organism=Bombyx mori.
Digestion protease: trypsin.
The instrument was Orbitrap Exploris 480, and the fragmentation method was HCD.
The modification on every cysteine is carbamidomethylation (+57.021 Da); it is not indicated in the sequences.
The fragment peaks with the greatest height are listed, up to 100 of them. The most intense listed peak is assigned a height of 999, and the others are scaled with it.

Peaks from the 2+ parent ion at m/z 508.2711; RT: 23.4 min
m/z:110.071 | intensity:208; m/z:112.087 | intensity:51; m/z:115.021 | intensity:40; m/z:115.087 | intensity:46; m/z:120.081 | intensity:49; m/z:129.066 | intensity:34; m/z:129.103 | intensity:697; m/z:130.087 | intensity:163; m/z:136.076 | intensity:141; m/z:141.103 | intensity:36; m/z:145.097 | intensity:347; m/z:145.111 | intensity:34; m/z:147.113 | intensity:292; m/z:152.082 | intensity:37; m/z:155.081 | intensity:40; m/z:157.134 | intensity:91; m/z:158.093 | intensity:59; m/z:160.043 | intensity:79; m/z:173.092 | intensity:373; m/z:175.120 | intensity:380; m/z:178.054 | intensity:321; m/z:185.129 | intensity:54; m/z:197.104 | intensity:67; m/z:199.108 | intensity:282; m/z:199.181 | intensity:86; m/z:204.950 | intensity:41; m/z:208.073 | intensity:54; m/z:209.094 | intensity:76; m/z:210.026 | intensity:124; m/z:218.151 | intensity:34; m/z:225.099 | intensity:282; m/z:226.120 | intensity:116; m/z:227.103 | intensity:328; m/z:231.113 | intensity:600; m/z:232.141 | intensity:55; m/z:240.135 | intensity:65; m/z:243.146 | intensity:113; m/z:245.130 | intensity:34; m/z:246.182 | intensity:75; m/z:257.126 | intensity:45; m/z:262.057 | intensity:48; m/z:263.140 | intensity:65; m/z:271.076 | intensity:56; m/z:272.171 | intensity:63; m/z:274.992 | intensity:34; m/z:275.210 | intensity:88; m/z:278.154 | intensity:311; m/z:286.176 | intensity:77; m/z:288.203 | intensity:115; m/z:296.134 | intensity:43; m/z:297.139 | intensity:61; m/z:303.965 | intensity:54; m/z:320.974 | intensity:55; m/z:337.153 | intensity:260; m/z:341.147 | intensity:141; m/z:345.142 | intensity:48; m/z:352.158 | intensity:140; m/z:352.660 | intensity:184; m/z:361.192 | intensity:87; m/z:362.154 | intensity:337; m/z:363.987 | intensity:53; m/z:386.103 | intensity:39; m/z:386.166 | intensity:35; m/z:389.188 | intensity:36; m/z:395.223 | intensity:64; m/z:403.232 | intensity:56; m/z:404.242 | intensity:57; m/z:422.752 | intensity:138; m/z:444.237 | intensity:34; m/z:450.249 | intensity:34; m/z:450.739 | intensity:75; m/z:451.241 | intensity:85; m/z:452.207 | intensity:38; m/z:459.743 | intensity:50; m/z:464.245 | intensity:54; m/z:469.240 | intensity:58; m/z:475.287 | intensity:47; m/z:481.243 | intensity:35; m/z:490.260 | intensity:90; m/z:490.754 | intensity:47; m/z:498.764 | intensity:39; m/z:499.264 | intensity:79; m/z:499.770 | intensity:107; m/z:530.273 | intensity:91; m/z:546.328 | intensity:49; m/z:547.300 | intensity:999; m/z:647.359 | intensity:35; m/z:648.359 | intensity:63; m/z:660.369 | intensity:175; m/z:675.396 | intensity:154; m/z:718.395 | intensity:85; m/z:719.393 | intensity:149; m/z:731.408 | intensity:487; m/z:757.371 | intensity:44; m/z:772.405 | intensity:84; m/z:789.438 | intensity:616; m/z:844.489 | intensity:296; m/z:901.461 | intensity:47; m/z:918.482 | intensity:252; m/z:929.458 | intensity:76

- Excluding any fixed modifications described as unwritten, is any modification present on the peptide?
  Modifications to report: none.

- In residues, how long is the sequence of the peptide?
  8 residues long.

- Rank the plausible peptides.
  1. PENKPFQR: very strong, 99%

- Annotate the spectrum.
  175.12 = y_1; 450.25 = y_3; 547.30 = y_4; 675.40 = y_5; 789.44 = y_6; 395.22 = y_6++; 918.48 = y_7; 459.74 = y_7++; 227.10 = b_2; 341.15 = b_3; 469.24 = b_4; 158.09 = y_1-NH3; 530.27 = y_4-NH3; 772.41 = y_6-NH3; 901.46 = y_7-NH3; 450.74 = y_7-H2O++; 209.09 = b_2-H2O; 226.12 = b_4-H2O++; 199.11 = a_2; 499.26 = precursor-H2O++; 112.09 = imm R-NH3; 120.08 = imm F; 451.24 = y_7-H2O++ 13C